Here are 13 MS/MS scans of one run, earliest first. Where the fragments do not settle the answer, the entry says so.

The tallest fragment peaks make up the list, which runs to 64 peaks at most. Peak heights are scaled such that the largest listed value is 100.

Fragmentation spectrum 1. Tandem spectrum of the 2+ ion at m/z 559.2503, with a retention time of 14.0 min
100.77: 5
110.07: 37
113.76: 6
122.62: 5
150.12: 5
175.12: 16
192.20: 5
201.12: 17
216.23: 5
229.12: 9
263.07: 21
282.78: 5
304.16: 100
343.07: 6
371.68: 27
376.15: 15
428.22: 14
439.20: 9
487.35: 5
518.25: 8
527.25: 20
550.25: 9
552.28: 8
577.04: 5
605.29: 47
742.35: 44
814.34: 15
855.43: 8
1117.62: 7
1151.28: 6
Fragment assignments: 175.12 (y1), 304.16 (y2), 518.25 (y4), 605.29 (y5), 742.35 (y6), 371.68 (y6(2+)), 855.43 (y7), 428.22 (y7(2+)), 263.07 (b2), 376.15 (b3), 814.34 (b7), 527.25 (precursor-CH4SO(2+)), 550.25 (precursor-H2O(2+)), 201.12 (internal DI-CO), 229.12 (internal DI), 439.20 (internal HSVD), 110.07 (immonium H)
Top candidate: M[Oxidation]DIHSVDER (firm, 99%)
Share of listed intensity explained: 85%
Cleavages seen: 6 of 8
Protein match: UPF0336 protein Rv0637 (Rv0637, P9WFJ9)
Precursor neutral mass: 1116.486 Da

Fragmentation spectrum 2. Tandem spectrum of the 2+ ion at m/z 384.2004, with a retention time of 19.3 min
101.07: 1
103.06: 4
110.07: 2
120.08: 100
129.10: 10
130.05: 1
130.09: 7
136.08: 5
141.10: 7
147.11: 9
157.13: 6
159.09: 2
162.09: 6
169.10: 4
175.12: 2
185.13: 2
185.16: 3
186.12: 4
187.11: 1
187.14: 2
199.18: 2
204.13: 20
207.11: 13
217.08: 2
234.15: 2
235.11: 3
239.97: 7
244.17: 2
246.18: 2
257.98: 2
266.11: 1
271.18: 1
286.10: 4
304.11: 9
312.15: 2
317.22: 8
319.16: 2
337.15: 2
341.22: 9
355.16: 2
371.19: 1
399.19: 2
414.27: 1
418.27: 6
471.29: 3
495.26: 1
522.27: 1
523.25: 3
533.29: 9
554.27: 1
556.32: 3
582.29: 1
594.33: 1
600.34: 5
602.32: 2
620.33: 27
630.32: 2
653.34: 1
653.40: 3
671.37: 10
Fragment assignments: 147.11 (y1), 204.13 (y2), 317.22 (y3), 418.27 (y4), 533.29 (y5), 620.33 (y6), 235.11 (b2), 129.10 (y1-H2O), 130.09 (y1-NH3), 186.12 (y2-H2O), 187.11 (y2-NH3), 602.32 (y6-H2O), 207.11 (a2), 217.08 (internal DT), 286.10 (internal SDT-H2O), 304.11 (internal SDT), 120.08 (immonium F)
Top candidate: FSDTIGK (firm, 99%)
Share of listed intensity explained: 65%
Cleavages seen: 6 of 6
Protein match: Mce-family protein Mce1C (mce1C, O07415)
Precursor neutral mass: 766.386 Da

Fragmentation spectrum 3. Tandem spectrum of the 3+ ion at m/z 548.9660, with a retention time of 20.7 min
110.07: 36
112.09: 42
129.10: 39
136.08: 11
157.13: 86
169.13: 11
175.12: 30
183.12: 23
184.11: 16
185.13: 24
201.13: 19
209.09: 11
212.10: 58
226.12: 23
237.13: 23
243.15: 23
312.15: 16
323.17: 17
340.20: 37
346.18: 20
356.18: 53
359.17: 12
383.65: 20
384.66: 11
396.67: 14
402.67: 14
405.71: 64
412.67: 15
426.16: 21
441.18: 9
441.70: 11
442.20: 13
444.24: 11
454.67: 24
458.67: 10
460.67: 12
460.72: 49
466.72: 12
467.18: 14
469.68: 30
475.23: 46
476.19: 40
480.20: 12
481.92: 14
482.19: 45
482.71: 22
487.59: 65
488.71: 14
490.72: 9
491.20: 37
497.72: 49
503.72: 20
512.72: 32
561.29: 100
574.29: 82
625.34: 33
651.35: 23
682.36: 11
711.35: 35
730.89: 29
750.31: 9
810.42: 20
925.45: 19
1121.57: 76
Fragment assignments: 175.12 (y1), 346.18 (y3), 475.23 (y4), 574.29 (y5), 711.35 (y6), 356.18 (y6(2+)), 810.42 (y7), 405.71 (y7(2+)), 925.45 (y8), 1121.57 (y10), 561.29 (y10(2+)), 625.34 (y11(2+)), 682.36 (y12(2+)), 730.89 (y13(2+)), 487.59 (y13(3+)), 185.13 (b2), 157.13 (a2), 184.11 (internal PN-CO), 212.10 (internal PN), 237.13 (internal VH), 243.15 (internal NK), 312.15 (internal PVD), 340.20 (internal PNK), 651.35 (internal PNKPVD), 110.07 (immonium H), 112.09 (immonium R-NH3)
Top candidate: ALPNKPVDVHVEGNR (firm, 99%)
Share of listed intensity explained: 58%
Cleavages seen: 11 of 14
Protein match: Beta sliding clamp (dnaN, P9WNU1)
Precursor neutral mass: 1643.876 Da

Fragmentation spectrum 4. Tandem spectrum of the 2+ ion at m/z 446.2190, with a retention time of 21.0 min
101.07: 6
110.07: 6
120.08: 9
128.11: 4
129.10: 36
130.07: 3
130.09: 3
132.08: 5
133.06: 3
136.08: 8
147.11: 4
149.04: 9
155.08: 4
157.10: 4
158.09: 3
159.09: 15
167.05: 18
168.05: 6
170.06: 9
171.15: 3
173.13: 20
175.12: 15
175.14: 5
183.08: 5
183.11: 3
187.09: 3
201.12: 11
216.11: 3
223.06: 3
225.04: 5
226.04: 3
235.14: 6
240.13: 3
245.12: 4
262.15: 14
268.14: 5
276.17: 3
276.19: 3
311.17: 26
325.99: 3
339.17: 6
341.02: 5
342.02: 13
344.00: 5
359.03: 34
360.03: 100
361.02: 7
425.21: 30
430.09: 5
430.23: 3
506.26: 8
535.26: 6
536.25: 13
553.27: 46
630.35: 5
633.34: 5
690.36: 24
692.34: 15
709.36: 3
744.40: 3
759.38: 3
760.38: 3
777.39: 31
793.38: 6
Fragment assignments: 175.12 (y1), 262.15 (y2), 425.21 (y3), 553.27 (y4), 709.36 (y6), 183.08 (b2), 339.17 (b4), 158.09 (y1-NH3), 245.12 (y2-NH3), 535.26 (y4-H2O), 536.25 (y4-NH3), 268.14 (y4-H2O(2+)), 692.34 (y6-NH3), 155.08 (a2), 311.17 (a4), 101.07 (immonium Q), 136.08 (immonium Y)
Top candidate: [Gln->pyro-Glu]-QAGVQYSR (firm, 99%)
Share of listed intensity explained: 31%
Cleavages seen: 5 of 7
Protein match: ESAT-6-like protein EsxB (esxB, P9WNK5)
Precursor neutral mass: 890.423 Da

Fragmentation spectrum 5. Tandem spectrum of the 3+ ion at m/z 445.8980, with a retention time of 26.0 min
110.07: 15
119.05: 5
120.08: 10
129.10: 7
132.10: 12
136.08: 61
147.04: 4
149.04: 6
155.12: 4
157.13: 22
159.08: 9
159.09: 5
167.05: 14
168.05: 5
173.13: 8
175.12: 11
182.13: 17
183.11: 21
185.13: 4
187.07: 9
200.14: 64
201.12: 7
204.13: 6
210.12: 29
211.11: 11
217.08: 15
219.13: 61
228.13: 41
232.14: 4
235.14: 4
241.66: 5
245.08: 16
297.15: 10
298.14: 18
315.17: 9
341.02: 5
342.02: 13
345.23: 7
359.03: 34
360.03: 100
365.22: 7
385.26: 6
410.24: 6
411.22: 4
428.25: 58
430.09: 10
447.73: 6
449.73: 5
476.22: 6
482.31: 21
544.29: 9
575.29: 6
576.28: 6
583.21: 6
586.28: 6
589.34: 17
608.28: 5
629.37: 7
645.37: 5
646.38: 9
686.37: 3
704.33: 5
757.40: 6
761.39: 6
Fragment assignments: 204.13 (y2), 544.29 (y5), 686.37 (y7), 757.40 (y8), 447.73 (y9(2+)), 576.28 (y12(2+)), 185.13 (b2), 129.10 (y1-H2O), 586.28 (b13-H2O(2+)), 157.13 (a2), 110.07 (immonium H), 159.09 (immonium W)
Top candidate: ALDAAHAAAPGWGK (good, 90%)
Share of listed intensity explained: 10%
Cleavages seen: 6 of 13
Protein match: Probable aldehyde dehydrogenase (Rv0458, P9WNY1)
Precursor neutral mass: 1334.672 Da

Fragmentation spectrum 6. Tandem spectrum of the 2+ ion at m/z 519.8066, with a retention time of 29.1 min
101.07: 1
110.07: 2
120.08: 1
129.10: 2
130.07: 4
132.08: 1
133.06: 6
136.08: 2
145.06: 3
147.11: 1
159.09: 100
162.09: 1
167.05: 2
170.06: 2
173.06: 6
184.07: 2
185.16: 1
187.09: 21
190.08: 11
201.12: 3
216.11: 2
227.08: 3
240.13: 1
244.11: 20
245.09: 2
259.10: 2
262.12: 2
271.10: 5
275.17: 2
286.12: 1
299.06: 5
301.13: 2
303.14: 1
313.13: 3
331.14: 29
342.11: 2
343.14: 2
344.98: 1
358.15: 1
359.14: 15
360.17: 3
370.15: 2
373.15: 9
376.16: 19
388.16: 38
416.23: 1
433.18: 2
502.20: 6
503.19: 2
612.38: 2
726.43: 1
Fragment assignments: 612.38 (y5), 726.43 (y6), 101.07 (immonium Q)
Top candidate: LAQNPLINR (good, 90%)
Share of listed intensity explained: 1%
Cleavages seen: 2 of 8
Protein match: Uncharacterized protein Rv0501 (Rv0501, P9WKT3)
Precursor neutral mass: 1037.599 Da

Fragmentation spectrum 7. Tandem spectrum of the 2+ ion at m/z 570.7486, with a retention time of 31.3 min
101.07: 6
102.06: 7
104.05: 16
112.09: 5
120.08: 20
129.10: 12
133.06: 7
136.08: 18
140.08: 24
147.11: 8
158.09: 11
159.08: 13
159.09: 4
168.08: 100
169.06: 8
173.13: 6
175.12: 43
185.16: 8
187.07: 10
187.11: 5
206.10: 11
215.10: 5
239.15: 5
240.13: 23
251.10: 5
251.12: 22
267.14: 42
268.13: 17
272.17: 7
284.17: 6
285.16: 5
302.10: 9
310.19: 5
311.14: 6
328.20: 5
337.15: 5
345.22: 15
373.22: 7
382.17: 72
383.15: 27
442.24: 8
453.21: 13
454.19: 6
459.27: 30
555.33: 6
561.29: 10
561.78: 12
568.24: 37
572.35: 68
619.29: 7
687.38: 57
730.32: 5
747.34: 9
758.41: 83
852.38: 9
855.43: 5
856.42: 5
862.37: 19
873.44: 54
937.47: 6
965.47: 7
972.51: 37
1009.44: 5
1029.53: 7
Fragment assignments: 175.12 (y1), 272.17 (y2), 373.22 (y3), 619.29 (y5), 747.34 (y6), 862.37 (y7), 1009.44 (y8), 158.09 (y1-NH3), 730.32 (y6-NH3), 251.12 (a2), 101.07 (immonium Q), 104.05 (immonium M), 112.09 (immonium R-NH3), 120.08 (immonium F)
Top candidate: MFDQMDTPR (good, 90%)
Share of listed intensity explained: 16%
Cleavages seen: 7 of 8
Protein match: Cyclopropane mycolic acid synthase 3 (pcaA, P9WPB3)
Precursor neutral mass: 1139.483 Da

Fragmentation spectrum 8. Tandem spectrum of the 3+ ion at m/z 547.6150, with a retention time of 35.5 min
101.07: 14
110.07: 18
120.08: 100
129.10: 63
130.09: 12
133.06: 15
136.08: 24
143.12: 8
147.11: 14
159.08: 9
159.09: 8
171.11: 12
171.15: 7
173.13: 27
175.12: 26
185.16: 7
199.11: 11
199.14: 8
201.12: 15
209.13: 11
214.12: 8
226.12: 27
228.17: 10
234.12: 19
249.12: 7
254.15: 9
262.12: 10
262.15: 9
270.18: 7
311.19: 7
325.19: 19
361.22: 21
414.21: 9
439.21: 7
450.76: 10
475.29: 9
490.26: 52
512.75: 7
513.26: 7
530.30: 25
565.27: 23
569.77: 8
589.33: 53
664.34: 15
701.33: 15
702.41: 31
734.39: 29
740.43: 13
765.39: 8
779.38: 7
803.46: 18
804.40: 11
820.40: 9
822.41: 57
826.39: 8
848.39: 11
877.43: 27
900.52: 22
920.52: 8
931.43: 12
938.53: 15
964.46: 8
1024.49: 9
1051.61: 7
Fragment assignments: 175.12 (y1), 530.30 (y5), 734.39 (y7), 171.11 (b2), 439.21 (b4), 779.38 (b8), 964.46 (b10), 143.12 (a2), 262.12 (internal GFG), 101.07 (immonium Q), 110.07 (immonium H), 120.08 (immonium F)
Top candidate: VAMHPGSVQGFGQLGR (good, 90%)
Share of listed intensity explained: 24%
Cleavages seen: 7 of 15
Protein match: Molybdopterin molybdenumtransferase 1 (moeA1, P9WJQ7)
Precursor neutral mass: 1639.823 Da
Probable second peptide in the scan: KVPQVSTPTLVEVSR, charge 3, m/z 547.32; its peaks: 228.17 (b2), 262.15 (y2), 361.22 (y3), 490.26 (y4), 589.33 (y5), 702.41 (y6), 740.43 (b7), 803.46 (y7), 900.52 (y8), 938.53 (b9), 1051.61 (b10)

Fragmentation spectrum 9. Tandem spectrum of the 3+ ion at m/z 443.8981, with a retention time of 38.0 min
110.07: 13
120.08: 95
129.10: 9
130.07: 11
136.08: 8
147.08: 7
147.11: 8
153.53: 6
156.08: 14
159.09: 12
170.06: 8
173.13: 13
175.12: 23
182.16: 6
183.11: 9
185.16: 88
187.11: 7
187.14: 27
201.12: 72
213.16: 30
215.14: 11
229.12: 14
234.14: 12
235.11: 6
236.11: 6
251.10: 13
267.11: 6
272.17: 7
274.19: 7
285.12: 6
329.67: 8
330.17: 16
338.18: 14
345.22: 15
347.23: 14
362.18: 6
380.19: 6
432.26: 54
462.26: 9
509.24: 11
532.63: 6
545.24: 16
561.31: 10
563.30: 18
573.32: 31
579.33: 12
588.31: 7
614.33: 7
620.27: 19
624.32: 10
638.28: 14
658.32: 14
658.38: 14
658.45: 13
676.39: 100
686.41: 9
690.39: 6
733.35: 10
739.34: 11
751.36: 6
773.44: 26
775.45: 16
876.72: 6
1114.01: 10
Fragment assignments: 175.12 (y1), 274.19 (y2), 345.22 (y3), 432.26 (y4), 579.33 (y5), 380.19 (b3), 509.24 (b4), 638.28 (b5), 751.36 (b6), 561.31 (y5-H2O), 362.18 (b3-H2O), 620.27 (b5-H2O), 733.35 (b6-H2O), 215.14 (a2), 110.07 (immonium H), 120.08 (immonium F)
Top candidate: ELHEELFSAVR (firm, 99%)
Share of listed intensity explained: 28%
Cleavages seen: 8 of 10
Protein match: Nitroreductase domain-containing protein (Rv2337c, P95233)
Precursor neutral mass: 1328.672 Da

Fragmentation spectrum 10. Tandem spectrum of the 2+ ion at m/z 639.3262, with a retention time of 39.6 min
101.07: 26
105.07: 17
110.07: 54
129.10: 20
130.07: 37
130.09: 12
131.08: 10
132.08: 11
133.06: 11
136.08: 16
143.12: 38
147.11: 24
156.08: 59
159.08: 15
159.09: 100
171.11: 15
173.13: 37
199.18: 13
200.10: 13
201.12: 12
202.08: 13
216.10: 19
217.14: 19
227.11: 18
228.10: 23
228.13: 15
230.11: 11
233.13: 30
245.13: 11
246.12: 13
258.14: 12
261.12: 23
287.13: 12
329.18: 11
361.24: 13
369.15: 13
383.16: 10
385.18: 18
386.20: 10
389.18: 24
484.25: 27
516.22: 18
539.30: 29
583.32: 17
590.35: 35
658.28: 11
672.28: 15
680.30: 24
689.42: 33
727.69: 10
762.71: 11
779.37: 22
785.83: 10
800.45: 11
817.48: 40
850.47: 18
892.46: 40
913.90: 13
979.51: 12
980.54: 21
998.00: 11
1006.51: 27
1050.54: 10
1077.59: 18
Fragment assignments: 680.30 (y6), 779.37 (y7), 892.46 (y8), 159.08 (b2), 230.11 (b3), 287.13 (b4), 386.20 (b5), 131.08 (a2)
Top candidate: TGAGVLVTMTDGR (good, 90%)
Share of listed intensity explained: 11%
Cleavages seen: 6 of 12
Protein match: NAD(P)H dehydrogenase (quinone) (lpdA, P9WHH7)
Precursor neutral mass: 1276.638 Da

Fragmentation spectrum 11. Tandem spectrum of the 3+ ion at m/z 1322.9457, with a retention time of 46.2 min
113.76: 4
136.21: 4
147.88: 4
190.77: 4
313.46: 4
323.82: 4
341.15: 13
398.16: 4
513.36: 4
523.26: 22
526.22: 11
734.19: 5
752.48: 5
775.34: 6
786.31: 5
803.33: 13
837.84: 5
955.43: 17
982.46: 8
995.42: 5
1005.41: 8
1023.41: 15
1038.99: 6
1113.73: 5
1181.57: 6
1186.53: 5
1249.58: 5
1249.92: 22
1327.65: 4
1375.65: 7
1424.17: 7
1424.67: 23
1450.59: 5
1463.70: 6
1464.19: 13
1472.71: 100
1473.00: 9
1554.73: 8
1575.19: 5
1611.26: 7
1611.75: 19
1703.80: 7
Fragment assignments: 523.26 (y4), 955.43 (y8), 1038.99 (y21(2+)), 1375.65 (y26(2+)), 1424.17 (y27(2+)), 1472.71 (y28(2+)), 1611.26 (y31(2+)), 1703.80 (y33(2+)), 1249.58 (y36(3+)), 803.33 (b8), 1023.41 (b10), 1463.70 (y28-H2O(2+)), 1464.19 (y28-NH3(2+)), 786.31 (b8-NH3), 1005.41 (b10-H2O), 775.34 (a8), 995.42 (a10), 341.15 (internal PDQ), 526.22 (internal PDQGQ), 1249.92 (y36(3+) isotope)
Top candidate: GYPDQGQGGYPPPYEQRPPVSPGPAAGYGAPGYDQGYR (tentative, 60%); none of these (tentative, 40%)
Precursor neutral mass: 3965.815 Da

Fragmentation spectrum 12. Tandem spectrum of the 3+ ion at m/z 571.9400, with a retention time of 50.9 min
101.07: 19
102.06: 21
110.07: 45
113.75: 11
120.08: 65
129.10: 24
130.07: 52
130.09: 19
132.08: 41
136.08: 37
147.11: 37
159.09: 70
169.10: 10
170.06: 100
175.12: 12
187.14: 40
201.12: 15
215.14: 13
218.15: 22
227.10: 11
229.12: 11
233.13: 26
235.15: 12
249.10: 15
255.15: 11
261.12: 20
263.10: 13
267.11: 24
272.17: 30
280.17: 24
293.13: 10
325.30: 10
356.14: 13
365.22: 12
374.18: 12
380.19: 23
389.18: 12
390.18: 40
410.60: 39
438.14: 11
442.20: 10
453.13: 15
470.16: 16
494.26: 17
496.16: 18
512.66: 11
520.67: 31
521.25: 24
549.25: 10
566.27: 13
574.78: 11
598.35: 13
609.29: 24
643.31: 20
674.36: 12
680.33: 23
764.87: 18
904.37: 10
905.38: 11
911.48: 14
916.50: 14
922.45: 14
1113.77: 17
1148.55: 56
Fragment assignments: 147.11 (y1), 218.15 (y2), 365.22 (y3), 494.26 (y4), 609.29 (y5), 680.33 (y6), 922.45 (y8), 1148.55 (y10), 574.78 (y10(2+)), 643.31 (y11(2+)), 566.27 (b4), 129.10 (y1-H2O), 130.09 (y1-NH3), 201.12 (y2-NH3), 272.17 (a2), 356.14 (internal PEE), 380.19 (internal LEH), 102.06 (immonium E), 110.07 (immonium H), 120.08 (immonium F), 159.09 (immonium W)
Top candidate: WLEHPEELADEFAK (firm, 99%)
Share of listed intensity explained: 39%
Cleavages seen: 9 of 13
Protein match: Catalase-peroxidase (katG, P9WIE5)
Precursor neutral mass: 1712.798 Da

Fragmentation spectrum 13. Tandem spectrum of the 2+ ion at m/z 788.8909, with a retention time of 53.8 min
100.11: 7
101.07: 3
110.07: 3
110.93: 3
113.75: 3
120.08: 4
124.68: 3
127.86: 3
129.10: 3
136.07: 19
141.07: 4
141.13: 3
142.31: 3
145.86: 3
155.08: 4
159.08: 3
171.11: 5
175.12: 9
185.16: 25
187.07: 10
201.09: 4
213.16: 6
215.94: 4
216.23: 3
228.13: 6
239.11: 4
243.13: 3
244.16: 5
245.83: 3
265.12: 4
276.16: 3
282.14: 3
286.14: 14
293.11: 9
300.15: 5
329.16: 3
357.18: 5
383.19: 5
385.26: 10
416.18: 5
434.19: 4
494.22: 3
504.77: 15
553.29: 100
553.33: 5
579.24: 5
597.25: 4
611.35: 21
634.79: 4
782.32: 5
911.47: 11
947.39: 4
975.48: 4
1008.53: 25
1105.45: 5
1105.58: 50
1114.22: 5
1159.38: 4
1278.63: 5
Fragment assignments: 175.12 (y1), 385.26 (y3), 611.35 (y5), 911.47 (y8), 1008.53 (y9), 504.77 (y9(2+)), 1105.58 (y10), 553.29 (y10(2+)), 187.07 (b2), 300.15 (b3), 357.18 (b4), 282.14 (b3-H2O), 159.08 (a2), 155.08 (internal PG), 171.11 (internal LG), 243.13 (internal EL), 286.14 (internal LGD), 383.19 (internal LGDP)
Top candidate: GELGDPPGGWPEPLR (firm, 99%)
Share of listed intensity explained: 59%
Cleavages seen: 9 of 14
Protein match: Pyruvate carboxylase (pca, I6YEU0)
Precursor neutral mass: 1575.767 Da

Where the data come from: The study's record names Homo sapiens and Mycobacterium tuberculosis H37Rv. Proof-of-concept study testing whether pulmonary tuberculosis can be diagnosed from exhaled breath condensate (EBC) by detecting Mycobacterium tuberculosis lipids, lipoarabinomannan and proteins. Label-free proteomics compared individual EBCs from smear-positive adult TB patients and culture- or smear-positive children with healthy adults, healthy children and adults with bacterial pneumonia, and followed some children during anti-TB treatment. Sample details: material: exhaled breath condensate; extract: total protein, trypsin digest. Protein cleavage by trypsin. Instrument: Q Exactive HF-X.